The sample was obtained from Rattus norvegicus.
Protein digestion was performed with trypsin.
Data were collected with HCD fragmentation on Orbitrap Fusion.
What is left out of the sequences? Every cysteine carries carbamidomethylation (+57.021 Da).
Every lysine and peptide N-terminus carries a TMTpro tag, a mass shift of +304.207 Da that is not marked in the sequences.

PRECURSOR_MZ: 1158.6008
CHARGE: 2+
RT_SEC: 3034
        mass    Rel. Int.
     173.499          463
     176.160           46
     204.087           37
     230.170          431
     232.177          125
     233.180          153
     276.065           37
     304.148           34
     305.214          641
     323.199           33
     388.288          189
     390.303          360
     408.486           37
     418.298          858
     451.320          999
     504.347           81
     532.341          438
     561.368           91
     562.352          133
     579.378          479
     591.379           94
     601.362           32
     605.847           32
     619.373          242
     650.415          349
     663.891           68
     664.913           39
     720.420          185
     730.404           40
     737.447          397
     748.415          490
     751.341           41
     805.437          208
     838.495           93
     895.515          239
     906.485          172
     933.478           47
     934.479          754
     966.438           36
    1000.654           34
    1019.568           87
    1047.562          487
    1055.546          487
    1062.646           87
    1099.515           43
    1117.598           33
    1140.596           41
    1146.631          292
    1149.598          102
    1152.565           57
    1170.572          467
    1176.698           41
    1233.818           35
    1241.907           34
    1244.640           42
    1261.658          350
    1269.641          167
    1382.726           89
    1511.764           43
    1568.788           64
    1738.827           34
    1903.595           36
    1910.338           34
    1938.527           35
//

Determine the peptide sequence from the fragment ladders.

Precursor: m/z 1158.6008; charge: 2+; neutral mass: 2315.187 Da.

y ladder from the C-terminus, baseline water + proton = 19.018:
y1 451.320: +432.302 = K(+304.21)
y2 579.378: +128.058 = Q
y3 650.415: +71.037 = A
y4 737.447: +87.032 = S
y5 838.495: +101.048 = T
y6 895.515: +57.020 = G
y7 1055.546: +160.031 = C(+57.02)
y8 1170.572: +115.026 = D
y9 1269.641: +99.069 = V
y10 1382.726: +113.085 = L/I
y11 1511.764: +129.038 = E
y12 1568.788: +57.024 = G
From the last y ion to the intact peptide (MH+): 747.41 = residues left unassigned

b series, read from the N-terminus, beginning at a proton (1.007):
b1 418.298: +417.291 = L/I with the terminal +304.21
b2 532.341: +114.043 = N
b3 619.373: +87.032 = S
b4 748.415: +129.042 = E
b5 805.437: +57.022 = G
b6 934.479: +129.042 = E
b7 1047.562: +113.083 = L/I
b8 1146.631: +99.069 = V
b9 1261.658: +115.027 = D

Assigned peptide LNSEGELVDCGTSAQK, theoretical mass 2315.192 Da. These steps cannot tell L from I.

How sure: 0.99
Assigned peaks:
y1 451.320
y2 579.378
y3 650.415
y4 737.447
y5 838.495
y6 895.515
y7 1055.546
y8 1170.572
y9 1269.641
y10 1382.726
y11 1511.764
y12 1568.788
b1 418.298
b2 532.341
b3 619.373
b4 748.415
b5 805.437
b6 934.479
b7 1047.562
b8 1146.631
b9 1261.658
y2-H2O 561.368
y2-NH3 562.352
y4-NH3 720.420
y8-H2O 1152.565
b3-H2O 601.362
b4-H2O 730.404
b9-NH3 1244.640
a1 390.303
a2 504.347
a3 591.379
a6 906.485
a7 1019.568
prec-H2O 2+ 1149.598
DC internal 276.065
tag ion 305.214